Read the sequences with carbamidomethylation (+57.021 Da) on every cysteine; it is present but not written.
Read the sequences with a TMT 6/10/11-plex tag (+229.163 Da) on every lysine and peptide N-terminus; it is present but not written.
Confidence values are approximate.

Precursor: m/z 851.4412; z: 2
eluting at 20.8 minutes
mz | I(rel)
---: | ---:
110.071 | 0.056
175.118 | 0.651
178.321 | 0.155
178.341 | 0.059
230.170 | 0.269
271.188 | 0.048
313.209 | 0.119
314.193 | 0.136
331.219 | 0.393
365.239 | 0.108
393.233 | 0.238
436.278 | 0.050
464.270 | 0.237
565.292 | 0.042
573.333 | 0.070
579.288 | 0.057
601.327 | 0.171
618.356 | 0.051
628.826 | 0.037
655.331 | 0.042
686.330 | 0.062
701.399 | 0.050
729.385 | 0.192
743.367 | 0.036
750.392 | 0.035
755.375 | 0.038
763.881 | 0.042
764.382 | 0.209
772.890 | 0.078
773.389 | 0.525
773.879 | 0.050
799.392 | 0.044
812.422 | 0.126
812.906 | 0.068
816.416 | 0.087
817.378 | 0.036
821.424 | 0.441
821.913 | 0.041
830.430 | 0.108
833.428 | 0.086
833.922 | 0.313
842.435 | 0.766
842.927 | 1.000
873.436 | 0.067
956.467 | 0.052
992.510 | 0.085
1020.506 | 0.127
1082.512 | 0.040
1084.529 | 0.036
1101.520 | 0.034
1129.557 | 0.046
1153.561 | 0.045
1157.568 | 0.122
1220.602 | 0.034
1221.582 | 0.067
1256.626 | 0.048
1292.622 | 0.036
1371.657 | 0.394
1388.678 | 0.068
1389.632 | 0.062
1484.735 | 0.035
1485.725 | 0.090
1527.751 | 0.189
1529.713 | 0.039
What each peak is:
175.118  y1 +R
331.219  y2 +R
655.331  y11^2
393.233  b1 +Y
464.270  b2 +A
601.327  b3 +H
729.385  b4 +Q
816.416  b5 +S
873.436  b6 +G
1020.506  b7 +F
1157.568  b8 +H
579.288  b8^2
1256.626  b9 +V
628.826  b9^2
1371.657  b10 +D
686.330  b10^2
1527.751  b11 +R
764.382  b11^2
313.209  y2-H2O
314.193  y2-NH3
812.422  y6-NH3
956.467  y8-NH3
1084.529  y9-NH3
1220.602  y10-H2O
1221.582  y10-NH3
1292.622  y11-NH3
799.392  b5-NH3
755.375  b11-H2O^2
365.239  a1
436.278  a2
573.333  a3
992.510  a7
842.435  precursor-H2O^2
842.927  precursor-NH3^2
110.071  Imm-H
230.170  tag ion
Proposed sequence: YAHQSGFHVDRR, near certain
Theoretical neutral mass: 1700.8698 Da; Bonds covered: 11 of 11; Measured neutral mass: 1700.868 Da

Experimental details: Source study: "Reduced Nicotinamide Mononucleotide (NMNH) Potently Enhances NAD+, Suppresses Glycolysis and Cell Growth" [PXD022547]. Sampled organism(s): Homo sapiens. Sample details: material: cultured cells. Protease: trypsin. The measurements used Orbitrap Fusion Lumos as the mass spectrometer and HCD for fragmentation.